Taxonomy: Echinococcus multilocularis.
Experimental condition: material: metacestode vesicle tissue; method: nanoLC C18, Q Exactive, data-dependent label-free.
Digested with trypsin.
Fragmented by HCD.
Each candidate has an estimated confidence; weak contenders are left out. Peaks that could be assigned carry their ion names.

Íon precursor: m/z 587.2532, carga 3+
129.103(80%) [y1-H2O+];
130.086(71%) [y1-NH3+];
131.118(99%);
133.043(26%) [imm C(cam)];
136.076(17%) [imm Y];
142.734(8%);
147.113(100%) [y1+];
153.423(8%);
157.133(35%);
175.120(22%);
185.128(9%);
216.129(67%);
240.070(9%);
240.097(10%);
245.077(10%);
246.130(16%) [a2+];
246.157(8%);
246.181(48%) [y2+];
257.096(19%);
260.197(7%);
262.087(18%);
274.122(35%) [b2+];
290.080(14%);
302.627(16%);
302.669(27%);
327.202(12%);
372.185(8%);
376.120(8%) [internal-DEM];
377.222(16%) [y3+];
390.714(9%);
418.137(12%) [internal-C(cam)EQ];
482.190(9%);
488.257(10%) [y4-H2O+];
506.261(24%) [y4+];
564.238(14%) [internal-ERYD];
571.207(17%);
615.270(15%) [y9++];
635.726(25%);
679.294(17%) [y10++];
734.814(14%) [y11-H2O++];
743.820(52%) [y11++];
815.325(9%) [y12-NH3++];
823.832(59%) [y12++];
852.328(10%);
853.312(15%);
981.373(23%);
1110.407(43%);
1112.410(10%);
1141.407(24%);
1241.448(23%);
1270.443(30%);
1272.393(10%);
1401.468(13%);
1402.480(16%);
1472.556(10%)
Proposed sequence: LC(cam)EQC(cam)ERYDEMVK
Estimated confidence: 99%
Modified residues: carbamidomethylation on C2 and carbamidomethylation on C5
Formula: C71H114N20O26S3
Precursor mass error: +0.1 ppm
Explained intensity: 48%
Bond coverage: 8 of 12
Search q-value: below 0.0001
Protein match: 14-3-3 protein (EmuJ_001192500, A0A068Y0R4)
Taxon: Echinococcus multilocularis
Stretches of unproven order: C5-D9